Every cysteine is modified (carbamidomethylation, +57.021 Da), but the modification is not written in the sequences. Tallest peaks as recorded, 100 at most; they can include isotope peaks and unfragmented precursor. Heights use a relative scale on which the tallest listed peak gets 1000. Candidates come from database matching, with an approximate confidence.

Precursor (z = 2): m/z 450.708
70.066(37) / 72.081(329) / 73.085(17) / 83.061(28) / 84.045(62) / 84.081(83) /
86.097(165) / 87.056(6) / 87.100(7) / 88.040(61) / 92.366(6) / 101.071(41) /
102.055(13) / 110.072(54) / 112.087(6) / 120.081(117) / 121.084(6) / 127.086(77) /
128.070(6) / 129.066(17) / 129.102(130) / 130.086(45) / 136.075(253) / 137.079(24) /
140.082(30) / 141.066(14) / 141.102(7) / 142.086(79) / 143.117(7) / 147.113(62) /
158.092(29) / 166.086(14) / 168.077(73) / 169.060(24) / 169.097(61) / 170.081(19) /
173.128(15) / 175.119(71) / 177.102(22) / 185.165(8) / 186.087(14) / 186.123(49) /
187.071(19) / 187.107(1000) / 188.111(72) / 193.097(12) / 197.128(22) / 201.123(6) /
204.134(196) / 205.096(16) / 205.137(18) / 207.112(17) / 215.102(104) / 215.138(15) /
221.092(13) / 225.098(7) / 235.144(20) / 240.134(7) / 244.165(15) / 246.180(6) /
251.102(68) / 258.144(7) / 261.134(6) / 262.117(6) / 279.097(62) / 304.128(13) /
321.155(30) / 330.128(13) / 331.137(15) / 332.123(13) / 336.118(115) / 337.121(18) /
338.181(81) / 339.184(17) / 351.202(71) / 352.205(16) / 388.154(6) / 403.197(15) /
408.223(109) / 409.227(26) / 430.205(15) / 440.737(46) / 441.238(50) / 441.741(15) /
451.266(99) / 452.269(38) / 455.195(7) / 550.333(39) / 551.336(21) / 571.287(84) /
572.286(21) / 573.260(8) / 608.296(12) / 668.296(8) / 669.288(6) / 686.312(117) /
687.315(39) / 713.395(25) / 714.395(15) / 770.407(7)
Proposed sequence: DVDYGFGK [0.99]
Mods: none
Calculated monoisotopic mass: 899.4025 Da
Order not fixed by the main ion series: D1-V2
Peaks accounted for: 72.081 = immonium V; 73.085 = immonium V isotope; 84.081 = immonium K-NH3; 88.040 = a1; 120.081 = immonium F; 121.084 = immonium F isotope; 129.102 = y1-H2O; 130.086 = y1-NH3; 136.075 = immonium Y; 137.079 = immonium Y isotope; 147.113 = y1; 177.102 = internal GF-CO; 186.123 = y2-H2O; 187.107 = a2; 188.111 = a2 isotope; 193.097 = internal YG-CO; 204.134 = y2; 205.096 = internal GF; 205.137 = y2 isotope; 215.102 = b2; 221.092 = internal YG; 251.102 = internal DY-CO; 262.117 = internal GFG; 279.097 = internal DY; 330.128 = b3; 336.118 = internal DYG; 337.121 = internal DYG isotope; 351.202 = y3; 352.205 = y3 isotope; 408.223 = y4; 409.227 = y4 isotope; 571.287 = y5; 572.286 = y5 isotope; 668.296 = y6-H2O; 669.288 = y6-NH3; 686.312 = y6; 687.315 = y6 isotope

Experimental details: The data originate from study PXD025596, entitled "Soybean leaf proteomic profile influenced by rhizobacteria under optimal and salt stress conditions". Sample organism: Glycine max. The sample: material: leaf; setting: growth chamber, vermiculite; time: 28 days after planting. The digesting enzyme was trypsin. MS/MS acquired on Q Exactive HF.